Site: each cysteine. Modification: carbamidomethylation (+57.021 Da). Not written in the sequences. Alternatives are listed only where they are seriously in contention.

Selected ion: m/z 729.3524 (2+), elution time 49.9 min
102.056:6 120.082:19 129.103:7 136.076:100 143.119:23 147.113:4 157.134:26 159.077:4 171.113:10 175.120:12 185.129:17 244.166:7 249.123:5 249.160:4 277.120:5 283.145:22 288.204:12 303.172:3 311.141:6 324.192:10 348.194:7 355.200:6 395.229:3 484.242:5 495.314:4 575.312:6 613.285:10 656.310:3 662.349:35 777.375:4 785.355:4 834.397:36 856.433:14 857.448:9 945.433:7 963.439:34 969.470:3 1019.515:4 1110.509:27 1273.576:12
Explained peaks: 136.076 imm. Y, 834.397 y8, 662.349 y6, 963.439 y9, 1110.509 y10, 157.134 a2, 283.145 int(YF-CO), 120.082 imm. F, 185.129 b2, 288.204 y2, 1273.576 y11, 175.120 y1, 945.433 y9-H2O, 348.194 b3, 311.141 int(YF), 102.056 imm. E, 575.312 y5, 249.123 int(FE-CO), 277.120 int(FE), 777.375 y7, 159.077 int(GT)
Peptide: AIYFEGDSGTELR
Confidence: about even, 50%
Lower-ranked matches: ALYFEGDSGTELR - about even, 50%
The I/L forms fit the peaks equally well.

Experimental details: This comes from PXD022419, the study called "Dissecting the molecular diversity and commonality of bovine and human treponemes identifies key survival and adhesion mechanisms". The digest was prepared with trypsin. Mass spectrometer used: Q Exactive.